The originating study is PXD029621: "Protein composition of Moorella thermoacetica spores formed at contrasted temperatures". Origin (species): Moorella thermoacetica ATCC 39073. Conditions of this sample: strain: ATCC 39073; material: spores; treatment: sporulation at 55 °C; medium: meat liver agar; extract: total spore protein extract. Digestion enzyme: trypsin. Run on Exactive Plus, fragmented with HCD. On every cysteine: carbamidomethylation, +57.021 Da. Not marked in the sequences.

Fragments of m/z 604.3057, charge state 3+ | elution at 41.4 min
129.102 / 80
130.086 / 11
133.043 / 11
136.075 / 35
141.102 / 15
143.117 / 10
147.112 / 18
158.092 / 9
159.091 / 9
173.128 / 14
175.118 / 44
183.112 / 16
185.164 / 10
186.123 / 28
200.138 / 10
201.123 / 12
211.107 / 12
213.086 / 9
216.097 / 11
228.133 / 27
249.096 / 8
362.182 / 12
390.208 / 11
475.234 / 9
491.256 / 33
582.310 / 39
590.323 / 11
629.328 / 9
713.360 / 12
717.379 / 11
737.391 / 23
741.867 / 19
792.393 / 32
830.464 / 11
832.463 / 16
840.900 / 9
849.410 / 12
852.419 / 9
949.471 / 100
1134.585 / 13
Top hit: INTGGSFGKPDFVTTGGR, probability 99%
Monoisotopic mass: 1809.9010 Da | Precursor mass error: -3.1 ppm | Source protein: Protein RecA (recA, Q2RLQ9) | Location: 198-215 | Observed mass: 1809.895 Da | Residues the ladder does not order: G5-F7, G8-K9, T15-G17
Peak assignments:
129.102 / 80 <?>
130.086 / 11 <?>
133.043 / 11 <?>
136.075 / 35 <?>
141.102 / 15 <?>
143.117 / 10 <?>
147.112 / 18 <?>
158.092 / 9 <y1-NH3>
159.091 / 9 <?>
173.128 / 14 <VT-CO internal>
175.118 / 44 <y1>
183.112 / 16 <VT-H2O internal>
185.164 / 10 <?>
186.123 / 28 <GK internal>
200.138 / 10 <a2>
201.123 / 12 <VT internal>
211.107 / 12 <b2-NH3>
213.086 / 9 <PD internal>
216.097 / 11 <NT internal>
228.133 / 27 <b2>
249.096 / 8 <?>
362.182 / 12 <?>
390.208 / 11 <y4>
475.234 / 9 <y9++>
491.256 / 33 <y5>
582.310 / 39 <?>
590.323 / 11 <y6>
629.328 / 9 <?>
713.360 / 12 <y14++>
717.379 / 11 <?>
737.391 / 23 <y7>
741.867 / 19 <y15++>
792.393 / 32 <y16++>
830.464 / 11 <?>
832.463 / 16 <?>
840.900 / 9 <y17-NH3++>
849.410 / 12 <y17++>
852.419 / 9 <y8>
949.471 / 100 <y9>
1134.585 / 13 <y11>